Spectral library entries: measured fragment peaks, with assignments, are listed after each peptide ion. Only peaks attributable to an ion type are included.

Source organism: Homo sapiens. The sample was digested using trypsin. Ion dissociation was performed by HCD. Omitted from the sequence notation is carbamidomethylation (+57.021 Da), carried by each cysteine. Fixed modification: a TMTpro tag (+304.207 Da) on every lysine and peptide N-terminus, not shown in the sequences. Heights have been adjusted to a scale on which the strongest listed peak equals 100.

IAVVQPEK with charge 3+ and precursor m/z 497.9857
<p m="588.4038" h="100"/> b3
<p m="489.3359" h="77"/> b2
<p m="677.4150" h="54"/> y3
<p m="451.3206" h="32"/> y1
<p m="687.4724" h="26"/> b4
<p m="418.2991" h="25"/> b1
<p m="580.3629" h="22"/> y2
<p m="339.2117" h="11"/> y3++
<p m="560.4094" h="11"/> a3
<p m="788.4474" h="8"/> y4-NH3
<p m="305.2151" h="8"/> cleaved tag
<p m="390.3043" h="7"/> a1
<p m="199.1073" h="7"/> internal PE-CO
<p m="228.1339" h="6"/> internal VQ
<p m="562.3533" h="6"/> y2-H2O
<p m="394.2357" h="6"/> y4-H2O++
<p m="209.0916" h="4"/> internal PE-H2O
<p m="227.1022" h="4"/> internal PE
<p m="815.5311" h="3"/> b5
<p m="659.4781" h="3"/> a4
<p m="461.3420" h="2"/> a2
<p m="281.6803" h="2"/> y2-H2O++
<p m="659.4036" h="1"/> y3-H2O
<p m="787.4598" h="1"/> y4-H2O
Match probability: 0.99

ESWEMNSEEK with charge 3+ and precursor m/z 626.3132
<p m="836.4103" h="100"/> b4
<p m="451.3206" h="55"/> y1
<p m="580.3625" h="55"/> y2
<p m="707.3642" h="48"/> b3
<p m="521.2893" h="37"/> b2
<p m="434.2574" h="23"/> b1
<p m="159.0913" h="21"/> immonium W
<p m="679.3725" h="20"/> a3
<p m="796.4364" h="18"/> y4
<p m="709.4051" h="17"/> y3
<p m="808.4143" h="16"/> a4
<p m="967.4503" h="16"/> b5
<p m="305.2148" h="13"/> cleaved tag
<p m="217.0817" h="12"/> internal SE
<p m="241.0817" h="10"/> internal EE-H2O
<p m="199.0710" h="10"/> internal SE-H2O
<p m="562.3545" h="9"/> y2-H2O
<p m="689.3550" h="9"/> b3-H2O
<p m="189.0866" h="9"/> internal SE-CO
<p m="246.0905" h="8"/> internal MN
<p m="691.3928" h="8"/> y3-H2O
<p m="910.4781" h="7"/> y5
<p m="893.4536" h="6"/> y5-NH3
<p m="202.0818" h="6"/> internal NS
<p m="503.2796" h="6"/> b2-H2O
<p m="259.0921" h="6"/> internal EE
<p m="281.6801" h="4"/> y2-H2O++
<p m="1081.4929" h="4"/> b6
<p m="493.2940" h="4"/> a2
<p m="778.4191" h="4"/> y4-H2O
<p m="939.4525" h="3"/> a5
<p m="406.2627" h="3"/> a1
<p m="818.3998" h="3"/> b4-H2O
<p m="184.0713" h="3"/> internal NS-H2O
<p m="174.0871" h="3"/> internal NS-CO
<p m="892.4686" h="3"/> y5-H2O
<p m="226.1641" h="2"/> y1++
Match probability: 0.99

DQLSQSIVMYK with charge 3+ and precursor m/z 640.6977
<p m="548.3000" h="100"/> b2
<p m="614.3835" h="97"/> y2
<p m="451.3206" h="95"/> y1
<p m="661.3840" h="94"/> b3
<p m="945.4958" h="66"/> b6-H2O
<p m="745.4235" h="62"/> y3
<p m="748.4162" h="57"/> b4
<p m="844.4920" h="36"/> y4
<p m="963.5064" h="35"/> b6
<p m="285.1191" h="33"/> internal SQS-H2O
<p m="198.0871" h="32"/> internal SQ-H2O
<p m="420.2420" h="29"/> b1
<p m="730.4053" h="26"/> b4-H2O
<p m="136.0755" h="22"/> immonium Y
<p m="216.0977" h="19"/> internal SQ
<p m="876.4749" h="17"/> b5
<p m="203.1210" h="15"/> internal VM-CO
<p m="305.2150" h="13"/> cleaved tag
<p m="633.3901" h="12"/> a3
<p m="173.1283" h="12"/> internal LS-CO
<p m="201.1232" h="9"/> internal LS
<p m="1077.5946" h="7"/> b7 M+1
<p m="1076.5880" h="6"/> b7
<p m="858.4647" h="6"/> b5-H2O
<p m="1058.5789" h="6"/> b7-H2O
<p m="303.1296" h="5"/> internal SQS
<p m="935.5095" h="5"/> a6
<p m="520.3019" h="5"/> a2
<p m="311.1717" h="4"/> internal QLS-H2O
<p m="185.1648" h="4"/> internal IV-CO
<p m="231.1161" h="4"/> internal VM
<p m="720.4222" h="4"/> a4
<p m="1176.6620" h="3"/> b8 M+1
<p m="213.1596" h="3"/> internal IV
<p m="329.1809" h="3"/> internal QLS
<p m="183.1123" h="3"/> internal LS-H2O
<p m="1175.6659" h="3"/> b8
<p m="848.4828" h="3"/> a5
<p m="644.3624" h="3"/> b3-NH3
Match probability: 0.99

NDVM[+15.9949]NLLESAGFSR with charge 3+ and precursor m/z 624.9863
<p m="633.3527" h="100"/> b3
<p m="534.2842" h="99"/> b2
<p m="866.4344" h="74"/> y8
<p m="753.3505" h="70"/> y7
<p m="120.0807" h="54"/> immonium F
<p m="175.1188" h="44"/> y1
<p m="894.4310" h="33"/> b5
<p m="780.3876" h="30"/> b4
<p m="305.2154" h="24"/> cleaved tag
<p m="466.2385" h="17"/> y4
<p m="735.3376" h="13"/> y7-H2O
<p m="830.4323" h="13"/> b5-CH4SO
<p m="537.2757" h="13"/> y5
<p m="1093.5575" h="13"/> y10
<p m="198.0871" h="11"/> internal SAG-H2O
<p m="419.2583" h="10"/> b1
<p m="979.5209" h="9"/> y9
<p m="605.3582" h="9"/> a3
<p m="158.0922" h="8"/> y1-NH3
<p m="216.0977" h="7"/> internal SAG
<p m="848.4270" h="7"/> y8-H2O
<p m="245.1239" h="7"/> y2-NH3
Match probability: 0.99